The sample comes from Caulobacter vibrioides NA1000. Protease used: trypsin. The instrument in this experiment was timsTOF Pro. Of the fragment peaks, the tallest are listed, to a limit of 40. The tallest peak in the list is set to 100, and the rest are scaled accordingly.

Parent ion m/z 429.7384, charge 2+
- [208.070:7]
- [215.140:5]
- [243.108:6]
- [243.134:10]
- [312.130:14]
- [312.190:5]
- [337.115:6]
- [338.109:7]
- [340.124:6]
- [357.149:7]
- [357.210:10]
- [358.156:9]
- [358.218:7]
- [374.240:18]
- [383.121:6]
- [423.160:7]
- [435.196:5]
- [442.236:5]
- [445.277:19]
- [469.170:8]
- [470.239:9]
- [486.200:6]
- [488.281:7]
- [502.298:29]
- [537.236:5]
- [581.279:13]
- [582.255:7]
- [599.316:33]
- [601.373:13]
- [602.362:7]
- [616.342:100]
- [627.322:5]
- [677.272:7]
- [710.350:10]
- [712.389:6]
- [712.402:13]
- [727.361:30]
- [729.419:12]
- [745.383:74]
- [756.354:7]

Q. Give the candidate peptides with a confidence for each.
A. LENGANLK
Probability: 0.99

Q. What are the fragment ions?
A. y6 616.342; y7 745.383; y6-17 599.316; y5 502.298; y4 445.277; y3 374.240; b2 243.134; y3-17 357.210; internal NGAN 357.149; b6-17 582.255; internal NGA 243.108; a2 215.140

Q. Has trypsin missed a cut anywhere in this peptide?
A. Zero.